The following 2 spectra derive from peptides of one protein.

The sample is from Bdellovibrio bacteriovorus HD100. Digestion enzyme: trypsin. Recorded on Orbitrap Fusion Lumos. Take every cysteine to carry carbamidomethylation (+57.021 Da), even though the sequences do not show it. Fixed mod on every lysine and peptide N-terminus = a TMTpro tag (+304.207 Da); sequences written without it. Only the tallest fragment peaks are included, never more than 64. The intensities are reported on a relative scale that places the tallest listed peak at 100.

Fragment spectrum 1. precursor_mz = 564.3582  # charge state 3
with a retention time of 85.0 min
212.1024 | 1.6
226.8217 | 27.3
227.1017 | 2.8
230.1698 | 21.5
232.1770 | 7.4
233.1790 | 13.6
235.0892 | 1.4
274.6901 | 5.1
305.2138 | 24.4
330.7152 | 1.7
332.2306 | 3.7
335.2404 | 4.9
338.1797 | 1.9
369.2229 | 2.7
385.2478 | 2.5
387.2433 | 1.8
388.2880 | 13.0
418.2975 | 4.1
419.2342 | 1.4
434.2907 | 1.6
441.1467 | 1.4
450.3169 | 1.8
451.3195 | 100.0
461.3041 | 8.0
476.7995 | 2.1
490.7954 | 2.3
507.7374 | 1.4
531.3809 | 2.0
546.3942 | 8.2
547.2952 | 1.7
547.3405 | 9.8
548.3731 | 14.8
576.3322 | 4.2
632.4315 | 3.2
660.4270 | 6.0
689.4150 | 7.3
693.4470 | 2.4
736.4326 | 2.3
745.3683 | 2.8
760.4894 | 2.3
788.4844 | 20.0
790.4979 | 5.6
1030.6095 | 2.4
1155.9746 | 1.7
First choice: LELQIELPK (0.99)
Matched peaks: {"274.6901": "y2(2+)", "305.2138": "intact tag", "387.2433": "y4-NH3(2+)", "418.2975": "b1", "434.2907": "y1-NH3", "451.3195": "y1", "547.3405": "b2", "548.3731": "y2", "632.4315": "a3", "660.4270": "b3", "760.4894": "a4", "788.4844": "b4", "790.4979": "y4", "1030.6095": "b6"}

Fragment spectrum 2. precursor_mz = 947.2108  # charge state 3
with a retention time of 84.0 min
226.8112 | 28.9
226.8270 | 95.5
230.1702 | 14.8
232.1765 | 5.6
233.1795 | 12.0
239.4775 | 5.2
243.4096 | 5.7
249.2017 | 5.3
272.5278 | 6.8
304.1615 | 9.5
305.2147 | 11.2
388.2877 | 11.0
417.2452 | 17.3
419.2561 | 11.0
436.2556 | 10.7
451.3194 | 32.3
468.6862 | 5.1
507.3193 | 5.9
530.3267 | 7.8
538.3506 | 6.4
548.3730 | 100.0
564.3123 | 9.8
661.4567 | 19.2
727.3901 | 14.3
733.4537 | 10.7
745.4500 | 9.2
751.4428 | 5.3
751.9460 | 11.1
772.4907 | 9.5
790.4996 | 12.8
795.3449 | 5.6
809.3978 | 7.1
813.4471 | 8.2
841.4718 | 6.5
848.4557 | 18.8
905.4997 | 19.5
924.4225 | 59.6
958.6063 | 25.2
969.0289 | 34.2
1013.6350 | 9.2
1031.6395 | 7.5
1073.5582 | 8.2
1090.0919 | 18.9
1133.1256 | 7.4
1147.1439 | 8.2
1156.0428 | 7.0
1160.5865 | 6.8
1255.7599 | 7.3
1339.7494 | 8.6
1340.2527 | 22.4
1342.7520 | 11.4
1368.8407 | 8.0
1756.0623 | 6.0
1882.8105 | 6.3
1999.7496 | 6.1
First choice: MGAMNDPKLELQIELPK (0.99)
Matched peaks: {"305.2147": "intact tag", "436.2556": "b1", "451.3194": "y1", "507.3193": "y6-H2O(2+)", "548.3730": "y2", "564.3123": "b3", "661.4567": "y3", "727.3901": "b8(2+)", "772.4907": "y4-H2O", "790.4996": "y4", "809.3978": "b5", "848.4557": "b10(2+)", "924.4225": "b6", "958.6063": "y11(2+)", "969.0289": "b12(2+)", "1013.6350": "y6-H2O", "1031.6395": "y6", "1090.0919": "b14(2+)", "1255.7599": "y8-H2O", "1368.8407": "y9-H2O"}

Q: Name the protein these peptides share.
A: Putative signal peptide protein containing LysM motif (Bd2473, Q6MKC8).

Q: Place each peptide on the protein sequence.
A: MGAMNDPKLELQIELPK (261-277), LELQIELPK (269-277).

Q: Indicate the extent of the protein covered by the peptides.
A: Sequence coverage: 17/549 residues, 3%.